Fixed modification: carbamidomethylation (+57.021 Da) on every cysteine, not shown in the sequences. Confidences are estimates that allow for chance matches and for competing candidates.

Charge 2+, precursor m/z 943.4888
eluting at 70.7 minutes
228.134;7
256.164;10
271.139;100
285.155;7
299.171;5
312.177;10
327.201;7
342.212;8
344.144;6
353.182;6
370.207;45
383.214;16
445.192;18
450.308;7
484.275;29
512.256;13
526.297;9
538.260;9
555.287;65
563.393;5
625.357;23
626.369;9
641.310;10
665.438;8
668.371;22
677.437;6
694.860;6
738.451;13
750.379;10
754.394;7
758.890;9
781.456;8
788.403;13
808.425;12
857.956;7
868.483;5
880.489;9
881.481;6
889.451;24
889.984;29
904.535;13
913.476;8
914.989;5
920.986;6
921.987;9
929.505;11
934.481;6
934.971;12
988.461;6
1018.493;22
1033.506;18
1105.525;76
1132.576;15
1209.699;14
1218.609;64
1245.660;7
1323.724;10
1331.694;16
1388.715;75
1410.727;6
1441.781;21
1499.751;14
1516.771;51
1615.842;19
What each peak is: 228.134 = int(VQ), 271.139 = b2, 285.155 = int(VQG), 299.171 = int(QGL), 312.177 = y2, 327.201 = int(VVQ), 342.212 = a3, 353.182 = b3-NH3, 370.207 = b3, 383.214 = y3, 512.256 = y4, 538.260 = b5-NH3, 555.287 = b5, 668.371 = b6, 694.860 = y12++, 750.379 = y13-NH3++, 758.890 = y13++, 781.456 = b7, 788.403 = y6, 808.425 = y14++, 857.956 = y15++, 868.483 = b8, 889.451 = y7, 934.481 = parent-H2O++, 934.971 = parent-NH3++, 1018.493 = y8, 1105.525 = y9, 1218.609 = y10, 1331.694 = y11, 1388.715 = y12, 1499.751 = y13-NH3, 1516.771 = y13, 1615.842 = y14
Top hit: (+43.01)-QVVQGLLSETYLEAHR (prob. 99%)
Calculated monoisotopic mass: 1884.9694 Da
Share of listed intensity explained: 69%
Bonds covered: 13 of 15
Protein's organism: Homo sapiens

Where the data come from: The sample under study is from Homo sapiens. Enzyme used for proteolysis: trypsin. How were the ions fragmented? By HCD.